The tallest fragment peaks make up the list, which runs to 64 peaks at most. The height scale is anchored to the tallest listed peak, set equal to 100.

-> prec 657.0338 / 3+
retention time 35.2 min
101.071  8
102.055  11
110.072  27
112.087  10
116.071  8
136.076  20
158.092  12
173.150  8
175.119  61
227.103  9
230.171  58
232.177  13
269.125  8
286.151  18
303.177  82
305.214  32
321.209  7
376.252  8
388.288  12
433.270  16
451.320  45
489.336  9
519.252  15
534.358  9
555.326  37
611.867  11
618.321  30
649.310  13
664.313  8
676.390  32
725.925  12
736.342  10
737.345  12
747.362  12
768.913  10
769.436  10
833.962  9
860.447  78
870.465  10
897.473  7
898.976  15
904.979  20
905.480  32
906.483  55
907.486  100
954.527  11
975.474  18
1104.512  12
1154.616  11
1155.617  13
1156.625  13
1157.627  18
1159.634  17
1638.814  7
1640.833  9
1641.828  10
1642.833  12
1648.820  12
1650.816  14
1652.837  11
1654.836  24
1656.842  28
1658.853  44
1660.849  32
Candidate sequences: {"(tmtpro)-QK(tmtpro)EDLEVSEQR": "99%"}
Mods: a TMTpro tag on the N-terminus and a TMTpro tag on K2; Share of listed intensity explained: 40%; Bond coverage: 10 of 10; Observed mass: 1968.080 Da; Order not fixed by the main ion series: none
Fragment matches:
101.071  8 imm(Q)
102.055  11 imm(E)
110.072  27 none
112.087  10 imm(R-NH3)
116.071  8 none
136.076  20 none
158.092  12 y1-NH3
173.150  8 none
175.119  61 y1
227.103  9 none
230.171  58 none
232.177  13 none
269.125  8 none
286.151  18 y2-NH3
303.177  82 y2
305.214  32 tag ion
321.209  7 none
376.252  8 none
388.288  12 none
433.270  16 b1
451.320  45 none
489.336  9 none
519.252  15 y4
534.358  9 none
555.326  37 b4++
611.867  11 b5++
618.321  30 y5
649.310  13 none
664.313  8 none
676.390  32 b6++
725.925  12 b7++
736.342  10 none
737.345  12 none
747.362  12 y6
768.913  10 y10++
769.436  10 b8++
833.962  9 b9++
860.447  78 y7
870.465  10 none
897.473  7 none
898.976  15 none
904.979  20 none
905.480  32 none
906.483  55 none
907.486  100 none
954.527  11 none
975.474  18 y8
1104.512  12 y9
1154.616  11 none
1155.617  13 none
1156.625  13 none
1157.627  18 none
1159.634  17 none
1638.814  7 none
1640.833  9 none
1641.828  10 none
1642.833  12 none
1648.820  12 none
1650.816  14 none
1652.837  11 none
1654.836  24 none
1656.842  28 none
1658.853  44 none
1660.849  32 none

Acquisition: Taxon: Arabidopsis thaliana. Recorded for this sample: material: seedlings; medium: MS solid medium. The peptides come from proteins digested with trypsin. Precursors were fragmented using HCD; instrument: Q Exactive HF.